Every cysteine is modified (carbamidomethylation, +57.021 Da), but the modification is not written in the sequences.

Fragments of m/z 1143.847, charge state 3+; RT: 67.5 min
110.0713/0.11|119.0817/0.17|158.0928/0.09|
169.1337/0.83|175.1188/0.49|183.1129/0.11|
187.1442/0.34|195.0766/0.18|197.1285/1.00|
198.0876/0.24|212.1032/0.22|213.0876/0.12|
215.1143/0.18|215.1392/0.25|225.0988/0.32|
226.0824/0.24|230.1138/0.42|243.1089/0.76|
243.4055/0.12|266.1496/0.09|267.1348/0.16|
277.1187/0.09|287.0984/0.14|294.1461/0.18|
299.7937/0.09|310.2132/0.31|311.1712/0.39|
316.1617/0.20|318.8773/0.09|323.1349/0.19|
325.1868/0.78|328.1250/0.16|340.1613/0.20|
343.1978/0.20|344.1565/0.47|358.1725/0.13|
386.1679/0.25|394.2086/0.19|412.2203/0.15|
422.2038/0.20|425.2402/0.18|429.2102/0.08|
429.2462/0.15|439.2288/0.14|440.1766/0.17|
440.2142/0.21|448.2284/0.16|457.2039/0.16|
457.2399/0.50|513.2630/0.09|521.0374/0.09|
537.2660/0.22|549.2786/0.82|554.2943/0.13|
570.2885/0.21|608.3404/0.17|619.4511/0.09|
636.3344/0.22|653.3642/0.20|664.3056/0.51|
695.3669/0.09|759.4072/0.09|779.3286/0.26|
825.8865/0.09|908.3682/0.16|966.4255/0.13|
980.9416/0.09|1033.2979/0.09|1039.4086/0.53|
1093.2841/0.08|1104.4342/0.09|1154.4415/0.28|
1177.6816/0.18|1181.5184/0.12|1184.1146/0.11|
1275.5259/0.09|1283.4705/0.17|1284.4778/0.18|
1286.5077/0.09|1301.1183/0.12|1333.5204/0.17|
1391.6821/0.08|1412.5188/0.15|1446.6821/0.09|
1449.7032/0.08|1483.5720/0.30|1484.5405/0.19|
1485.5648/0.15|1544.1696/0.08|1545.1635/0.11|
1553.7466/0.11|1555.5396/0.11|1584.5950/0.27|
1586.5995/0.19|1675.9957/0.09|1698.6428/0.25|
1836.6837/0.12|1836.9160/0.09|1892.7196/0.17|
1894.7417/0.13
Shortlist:
1) ITQNPVINGN(deam)VALSDGHNTAEEDMEDDTSWR - 0.60
2) ITQNPVIN(deam)GNVALSDGHNTAEEDMEDDTSWR - 0.35
Protein match: Ubiquitin carboxyl-terminal hydrolase 7 (USP7, Q93009)
Protein's organism: Homo sapiens
Observed mass: 3428.519 Da
Explained peaks for the leading candidate: [(197.1285, "b2-H2O"), (549.2786, "y4"), (325.1868, "b3-H2O"), (243.1089, "QN internal"), (1039.4086, "y8"), (664.3056, "y5"), (457.2399, "b4"), (175.1188, "y1"), (344.1565, "TQN internal"), (230.1138, "TQ internal"), (311.1712, "NPV internal"), (187.1442, "a2"), (310.2132, "PVI internal"), (1483.5720, "y12"), (1154.4415, "y9"), (1584.5950, "y13"), (779.3286, "y6"), (386.1679, "NGN(deam)V internal"), (1698.6428, "y14"), (215.1392, "b2"), (212.1032, "NP internal"), (537.2660, "b5-NH3"), (636.3344, "b6-NH3"), (440.2142, "b4-NH3"), (653.3642, "b6"), (340.1613, "QNP internal"), (343.1978, "b3"), (215.1143, "QN-CO internal"), (1284.4778, "y10 iso1"), (1283.4705, "y10"), (1892.7196, "y16"), (448.2284, "y3"), (908.3682, "y7"), (429.2462, "a4"), (1412.5188, "y11"), (287.0984, "NGN(deam) internal"), (439.2288, "b4-H2O"), (554.2943, "b5"), (110.0713, "imm H"), (1104.4342, "y19(2+)"), (1275.5259, "y23(2+)"), (158.0928, "y1-NH3"), (1544.1696, "y28(2+)")]

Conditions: Derived from Homo sapiens. Recorded for this sample: clinical group: histologically normal; time: adult; material: rectum; extract: basic reversed-phase peptide fractionation; method: basic reversed-phase fractionation, LTQ Orbitrap Elite; fraction: 02. enzyme=trypsin. These are HCD spectra.